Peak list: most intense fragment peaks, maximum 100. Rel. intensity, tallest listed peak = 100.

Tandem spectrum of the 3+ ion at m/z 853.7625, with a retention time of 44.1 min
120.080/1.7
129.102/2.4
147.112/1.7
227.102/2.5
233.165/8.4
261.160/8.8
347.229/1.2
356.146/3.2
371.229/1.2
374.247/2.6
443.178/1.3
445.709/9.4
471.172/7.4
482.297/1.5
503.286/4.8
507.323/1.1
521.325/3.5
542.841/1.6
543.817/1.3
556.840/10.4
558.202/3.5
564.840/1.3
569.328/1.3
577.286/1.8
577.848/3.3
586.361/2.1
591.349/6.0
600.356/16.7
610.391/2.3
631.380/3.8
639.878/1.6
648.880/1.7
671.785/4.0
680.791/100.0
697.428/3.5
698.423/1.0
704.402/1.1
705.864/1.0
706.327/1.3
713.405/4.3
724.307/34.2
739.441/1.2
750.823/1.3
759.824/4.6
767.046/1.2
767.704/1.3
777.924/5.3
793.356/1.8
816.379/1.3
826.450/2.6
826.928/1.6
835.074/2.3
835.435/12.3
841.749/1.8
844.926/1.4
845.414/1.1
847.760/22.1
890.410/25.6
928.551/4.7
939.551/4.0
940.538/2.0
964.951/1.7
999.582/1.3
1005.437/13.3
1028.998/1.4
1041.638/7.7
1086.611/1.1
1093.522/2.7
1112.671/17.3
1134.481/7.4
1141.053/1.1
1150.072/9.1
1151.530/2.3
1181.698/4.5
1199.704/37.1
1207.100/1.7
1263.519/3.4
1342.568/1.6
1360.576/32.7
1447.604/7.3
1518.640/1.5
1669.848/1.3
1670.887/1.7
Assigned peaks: 147.112 y1, 347.229 y3, 577.286 y5, 706.327 y6, 793.356 y7, 890.410 y8, 445.709 y8(2+), 1005.437 y9, 1134.481 y10, 1263.519 y11, 1360.576 y12, 680.791 y12(2+), 1447.604 y13, 724.307 y13(2+), 1518.640 y14, 759.824 y14(2+), 964.951 y18(2+), 1028.998 y19(2+), 1093.522 y20(2+), 1150.072 y21(2+), 767.046 y21(3+), 261.160 b2, 374.247 b3, 503.286 b4, 631.380 b5, 928.551 b8, 1041.638 b9, 521.325 b9(2+), 1112.671 b10, 556.840 b10(2+), 1199.704 b11, 600.356 b11(2+), 648.880 b12(2+), 713.405 b13(2+), 777.924 b14(2+), 835.435 b15(2+), 1207.100 b22(2+), 129.102 y1-18, 1342.568 y12-18, 671.785 y12-18(2+), 750.823 y14-18(2+), 1141.053 y21-18(2+), 1181.698 b11-18, 591.349 b11-18(2+), 639.878 b12-18(2+), 704.402 b13-18(2+), 826.928 b15-17(2+), 233.165 a2, 847.760 prec-18(3+), 227.102 int. PE, 356.146 int. PEE, 371.229 int. LEK, 443.178 int. SPEE, 471.172 int. PEED, 482.297 int. PSLLA, 569.328 int. PSLLAS, 120.080 imm F
Possible identities:
1. FLLEKPSLLASPEEDPSEDDSIK: 99%
Mods: none; Calculated mass: 2558.2639 Da; Precursor mass error: +0.7 ppm; Intensity explained: 91%; Precursor neutral mass: 2558.266 Da; Order not shown by the fragments: F1-L2, P6-L8, S21-I22

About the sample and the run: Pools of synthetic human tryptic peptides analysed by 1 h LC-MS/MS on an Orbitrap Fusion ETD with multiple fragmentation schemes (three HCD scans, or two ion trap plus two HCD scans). Recorded for this sample: run type: standard. These are HCD spectra. Sample: chemically synthesised peptides.